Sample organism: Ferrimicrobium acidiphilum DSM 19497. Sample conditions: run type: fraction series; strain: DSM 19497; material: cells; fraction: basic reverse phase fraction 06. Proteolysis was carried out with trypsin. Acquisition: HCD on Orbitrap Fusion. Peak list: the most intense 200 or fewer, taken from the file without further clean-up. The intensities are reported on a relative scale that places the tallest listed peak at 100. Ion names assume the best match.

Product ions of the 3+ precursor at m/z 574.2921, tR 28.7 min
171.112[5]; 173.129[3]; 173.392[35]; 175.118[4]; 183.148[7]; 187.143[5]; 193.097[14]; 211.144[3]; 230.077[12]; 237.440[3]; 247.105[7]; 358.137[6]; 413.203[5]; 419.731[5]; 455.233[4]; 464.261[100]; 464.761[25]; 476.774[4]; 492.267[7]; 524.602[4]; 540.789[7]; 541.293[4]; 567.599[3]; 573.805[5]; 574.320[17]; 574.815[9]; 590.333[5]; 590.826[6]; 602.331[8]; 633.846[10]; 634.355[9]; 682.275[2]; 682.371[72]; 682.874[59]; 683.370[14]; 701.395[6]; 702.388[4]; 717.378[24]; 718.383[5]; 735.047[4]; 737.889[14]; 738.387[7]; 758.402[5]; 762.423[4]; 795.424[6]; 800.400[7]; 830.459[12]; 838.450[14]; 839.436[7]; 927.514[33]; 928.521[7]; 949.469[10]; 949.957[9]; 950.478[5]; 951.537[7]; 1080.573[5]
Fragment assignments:
y1 +R: 175.118
y5: 602.331
y6 +V: 701.395
y7 +H: 838.450
y7^2: 419.731
y8 +I: 951.537
y9 +E: 1080.573
y9^2: 540.789
y10^2 +V: 590.333
y11^2 +S: 633.846
y12^2 +P: 682.371
b2 +DN: 230.077
b3 +Q: 358.137
y13-NH3^2: 737.889
int. PSVE: 413.203
y9^2 iso1: 541.293
y12^2 iso1: 682.874
y12^2 iso2: 683.370
y13-NH3^2 iso1: 738.387
Leading candidate: DNQPSVEIHVLQGER
Match confidence: high, 99%
PTMs: none
Elemental formula: C72H117N23O26
Precursor error: +0.3 ppm
Backbone bonds with an ion: 10 of 14
Organism: Ferrimicrobium acidiphilum
Residues whose order the peaks leave open: D1-N2, L11-E14